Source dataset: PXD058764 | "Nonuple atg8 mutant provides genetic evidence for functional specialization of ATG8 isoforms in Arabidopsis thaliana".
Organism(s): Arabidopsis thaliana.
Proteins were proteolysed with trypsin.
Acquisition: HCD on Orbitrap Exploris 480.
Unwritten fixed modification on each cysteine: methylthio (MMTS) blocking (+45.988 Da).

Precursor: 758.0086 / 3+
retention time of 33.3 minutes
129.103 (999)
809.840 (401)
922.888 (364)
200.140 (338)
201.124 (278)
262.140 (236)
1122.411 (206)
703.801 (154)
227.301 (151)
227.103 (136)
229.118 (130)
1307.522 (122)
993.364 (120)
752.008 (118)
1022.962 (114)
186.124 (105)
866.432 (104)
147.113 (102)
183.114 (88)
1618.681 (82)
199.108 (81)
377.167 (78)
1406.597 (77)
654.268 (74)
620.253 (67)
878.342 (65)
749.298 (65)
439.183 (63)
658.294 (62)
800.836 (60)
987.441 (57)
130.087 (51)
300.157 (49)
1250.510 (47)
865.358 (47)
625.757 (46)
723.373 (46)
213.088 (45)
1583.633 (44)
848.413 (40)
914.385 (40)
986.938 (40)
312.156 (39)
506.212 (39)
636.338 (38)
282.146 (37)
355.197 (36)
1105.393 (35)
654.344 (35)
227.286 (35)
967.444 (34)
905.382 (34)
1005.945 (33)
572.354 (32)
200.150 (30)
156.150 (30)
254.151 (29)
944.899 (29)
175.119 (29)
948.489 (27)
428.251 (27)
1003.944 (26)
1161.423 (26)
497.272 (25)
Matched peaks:
* 147.113 = y1 +K
* 262.140 = y2 +D
* 377.167 = y3 +D
* 506.212 = y4 +E
* 620.253 = y5 +N
* 749.298 = y6 +E
* 878.342 = y7 +E
* 993.364 = y8 +D
* 1122.411 = y9 +E
* 1250.510 = y10 +K
* 625.757 = y10^2+
* 1307.522 = y11 +G
* 654.268 = y11^2+
* 1406.597 = y12 +V
* 703.801 = y12^2+
* 1618.681 = y14 +PD
* 809.840 = y14^2+
* 922.888 = y16^2+ +PE
* 986.938 = y17^2+ +K
* 658.294 = y17^3+
* 229.118 = b2 +EV
* 300.157 = b3 +A
* 428.251 = b4 +K
* 654.344 = b6 +PE
* 866.432 = b8 +PD
* 1005.945 = b18^2+
* 129.103 = y1-H2O
* 130.087 = y1-NH3
* 1105.393 = y9-NH3
* 800.836 = y14-H2O^2+
* 865.358 = y15-H2O^2+
* 914.385 = y16-NH3^2+
* 282.146 = b3-H2O
* 254.151 = b5-H2O^2+
* 636.338 = b6-H2O
* 848.413 = b8-H2O
* 201.124 = a2
* 752.008 = parent-H2O^3+
* 186.124 = internal GK
* 199.108 = internal PE-CO
* 200.140 = internal AK
* 213.088 = internal PD
* 227.103 = internal PE
* 312.156 = internal PDV
* 355.197 = internal KPE
* 439.183 = internal PEPD
* 497.272 = internal PDVGK
* 987.441 = y17^2+ iso1
Best match: EVAKPEPDVGKEDEENEDDK
Assignment confidence: secure, 99%
Chemical formula: C93H146N24O42
Calculated mass: 2271.0026 Da
Precursor mass error: +0.6 ppm
Precursor neutral mass: 2271.004 Da